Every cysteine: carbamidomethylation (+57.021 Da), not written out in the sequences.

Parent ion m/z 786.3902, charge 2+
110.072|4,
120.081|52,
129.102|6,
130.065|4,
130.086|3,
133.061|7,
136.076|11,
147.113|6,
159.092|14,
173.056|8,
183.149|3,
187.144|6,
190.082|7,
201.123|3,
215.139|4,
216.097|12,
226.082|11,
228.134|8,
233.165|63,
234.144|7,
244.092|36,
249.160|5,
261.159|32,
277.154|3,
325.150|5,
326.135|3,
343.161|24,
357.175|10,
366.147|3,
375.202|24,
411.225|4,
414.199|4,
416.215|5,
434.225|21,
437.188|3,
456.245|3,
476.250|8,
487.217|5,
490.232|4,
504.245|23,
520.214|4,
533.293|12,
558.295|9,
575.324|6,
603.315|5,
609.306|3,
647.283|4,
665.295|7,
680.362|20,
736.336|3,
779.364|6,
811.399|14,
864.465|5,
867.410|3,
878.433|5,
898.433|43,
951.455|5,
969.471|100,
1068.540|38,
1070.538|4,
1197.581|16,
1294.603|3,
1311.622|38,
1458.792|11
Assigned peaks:
Imm-F	120.081
y1-H2O+	129.102
y1-NH3+	130.086
y1+	147.113
internal NE-CO	216.097
internal NE-H2O	226.082
internal LN	228.134
a2+	233.165
y2+	234.144
internal NE	244.092
b2+	261.159
internal NEV-H2O	325.150
internal NEV	343.161
internal LNE	357.175
internal SMF	366.147
b3+	375.202
internal NEVA	414.199
y4-H2O+	416.215
y4+	434.225
internal ASMF	437.188
internal LNEV	456.245
a4+	476.250
b4-NH3+	487.217
b4+	504.245
y5+	533.293
b5+	603.315
y6+	680.362
y7+	811.399
y8+	898.433
y9-H2O+	951.455
y9+	969.471
y10+	1068.540
y11+	1197.581
y12-NH3+	1294.603
y12+	1311.622
Best match: FLNEVASMFVEASK
Probability correct: 99%
Other possibilities: -
Modifications: none
Monoisotopic mass: 1570.7701 Da
Precursor error: -2.7 ppm
Matched intensity: 81%
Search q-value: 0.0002

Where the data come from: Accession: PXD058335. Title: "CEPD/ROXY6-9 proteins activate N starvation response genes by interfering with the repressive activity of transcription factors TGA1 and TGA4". Organism: Arabidopsis thaliana. Roots labeled with 150 µM biotin for 1 h; streptavidin bead enrichment of biotinylated proteins, SDS-PAGE in-gel trypsin digest, C18 StageTip cleanup; nanoLC-MS/MS on Q Exactive HF, DDA top10 HCD. The sample: strain: Col-0; material: root; treatment: biotin 150 µM, 1 h; extract: streptavidin pull-down of biotinylated proteins. Digestion: trypsin. MS/MS acquired on Q Exactive HF. Where isotope peaks gave a fragment's charge, it was converted to its singly charged m/z.